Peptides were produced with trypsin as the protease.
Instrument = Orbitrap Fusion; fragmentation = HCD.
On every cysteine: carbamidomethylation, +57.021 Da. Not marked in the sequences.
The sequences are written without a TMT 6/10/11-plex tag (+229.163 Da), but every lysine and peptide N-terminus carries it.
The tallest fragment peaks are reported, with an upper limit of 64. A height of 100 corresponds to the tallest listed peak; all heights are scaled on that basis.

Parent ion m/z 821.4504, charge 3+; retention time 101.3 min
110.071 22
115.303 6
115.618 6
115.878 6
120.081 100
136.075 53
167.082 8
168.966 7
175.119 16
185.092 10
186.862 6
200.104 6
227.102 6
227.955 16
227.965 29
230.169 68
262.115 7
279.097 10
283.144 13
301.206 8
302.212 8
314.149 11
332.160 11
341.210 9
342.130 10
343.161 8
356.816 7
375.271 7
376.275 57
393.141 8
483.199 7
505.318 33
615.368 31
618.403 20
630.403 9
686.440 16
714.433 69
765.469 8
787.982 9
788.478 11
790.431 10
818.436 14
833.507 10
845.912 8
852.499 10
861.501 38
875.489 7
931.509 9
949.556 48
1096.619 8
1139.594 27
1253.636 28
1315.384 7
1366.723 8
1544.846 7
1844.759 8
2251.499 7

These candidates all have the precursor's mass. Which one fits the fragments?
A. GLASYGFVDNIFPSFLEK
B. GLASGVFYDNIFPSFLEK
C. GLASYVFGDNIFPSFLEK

Candidate B. Matching b and y ions: 10 for A, 13 for B and 10 for C.

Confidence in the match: 99%
Annotation:
120.081 immonium F
714.433 b6+
230.169 intact tag
376.275 y1+
136.075 immonium Y
949.556 y6+
861.501 b7+
505.318 y2+
615.368 b5+
1253.636 b10+
1139.594 b9+
618.403 y3+
686.440 a6+
314.149 int FPS-H2O
332.160 int FPS
279.097 int YD
833.507 a7+
185.092 int PS
852.499 y5+
765.469 y4+
1096.619 y7+
343.161 int DNI
167.082 int PS-H2O
1366.723 b11+
393.141 int YDN